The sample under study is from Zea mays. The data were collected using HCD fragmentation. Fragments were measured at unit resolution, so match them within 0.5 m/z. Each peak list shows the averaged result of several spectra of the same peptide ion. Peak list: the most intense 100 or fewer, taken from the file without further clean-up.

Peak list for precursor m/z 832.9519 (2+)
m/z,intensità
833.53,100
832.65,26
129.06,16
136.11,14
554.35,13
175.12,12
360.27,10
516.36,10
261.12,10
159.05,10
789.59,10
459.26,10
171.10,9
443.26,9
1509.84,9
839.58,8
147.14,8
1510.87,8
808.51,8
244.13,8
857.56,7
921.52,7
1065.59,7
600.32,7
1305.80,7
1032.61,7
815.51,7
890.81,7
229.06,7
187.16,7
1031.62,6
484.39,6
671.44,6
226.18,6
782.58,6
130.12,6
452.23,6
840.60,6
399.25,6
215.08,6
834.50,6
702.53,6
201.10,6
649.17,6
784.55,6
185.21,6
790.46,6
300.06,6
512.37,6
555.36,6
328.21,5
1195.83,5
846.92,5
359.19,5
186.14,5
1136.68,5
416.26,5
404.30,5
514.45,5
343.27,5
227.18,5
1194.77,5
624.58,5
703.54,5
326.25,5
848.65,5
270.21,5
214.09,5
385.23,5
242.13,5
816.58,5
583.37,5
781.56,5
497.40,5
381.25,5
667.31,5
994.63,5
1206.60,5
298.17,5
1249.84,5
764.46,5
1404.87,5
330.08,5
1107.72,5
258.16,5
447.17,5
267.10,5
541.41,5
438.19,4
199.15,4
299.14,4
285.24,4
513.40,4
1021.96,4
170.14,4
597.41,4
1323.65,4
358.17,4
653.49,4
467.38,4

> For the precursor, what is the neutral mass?
The calculation (m/z − 1.00728) × 2 returns 1663.889 Da.

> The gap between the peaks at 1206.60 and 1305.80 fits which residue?
Subtraction gives 99.20, which matches the residue mass of valine (V) (99.07).

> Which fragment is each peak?
y1 at 147.14, b2 at 159.05, y2 at 261.12, y3 at 360.27, b4 at 416.26, y4 at 459.26, y5-NH3 at 541.41, b6 at 600.32, b7 at 671.44, y15²⁺ at 789.59, b8 at 808.51, y8 at 857.56, b9 at 921.52, y9 at 994.63, y10 at 1065.59, y11 at 1136.68, b12 at 1206.60, y12 at 1249.84, b13 at 1305.80, b14 at 1404.87

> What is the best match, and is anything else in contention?
SAQELAAHIGEVVVNK (confident, 99%)

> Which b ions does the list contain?
b2, b4, b6, b7, b8, b9, b12, b13 and b14.